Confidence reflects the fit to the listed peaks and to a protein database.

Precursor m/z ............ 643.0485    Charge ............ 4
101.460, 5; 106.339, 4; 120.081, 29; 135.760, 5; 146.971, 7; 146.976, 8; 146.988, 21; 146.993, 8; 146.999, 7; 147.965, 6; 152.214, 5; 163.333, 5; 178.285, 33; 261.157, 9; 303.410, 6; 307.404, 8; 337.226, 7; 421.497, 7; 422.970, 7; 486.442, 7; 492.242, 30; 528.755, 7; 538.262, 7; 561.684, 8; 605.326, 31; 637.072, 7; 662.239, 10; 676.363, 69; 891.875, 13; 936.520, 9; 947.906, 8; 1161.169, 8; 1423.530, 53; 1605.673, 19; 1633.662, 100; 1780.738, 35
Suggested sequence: NGANPLAEDDTGETPLFIAISSGNK with a calcium ion in place of two protons (+37.947 Da) (unlocalised)
Est. probability: 40%
Competing matches: none of these (prob. 60%)
Fragment annotation: 261.157 is y(2) +NK, 492.242 is y(5) +SSG, 605.326 is y(6) +I, 676.363 is y(7) +A, 936.520 is y(9) +FI, 1423.530 is b(14), 1633.662 is b(16) +PL, 1780.738 is b(17) +F, 1605.673 is a(16), 120.081 is Imm-F

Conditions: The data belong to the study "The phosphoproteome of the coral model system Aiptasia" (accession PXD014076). The sample comes from Exaiptasia diaphana. Experimental condition: material: whole anemones; extract: TiO2 phosphopeptide enrichment after high pH fractionation. The proteins underwent trypsin digestion. These are deconvoluted peaks, so an ion of higher charge, the precursor included, can appear at its 1+ m/z.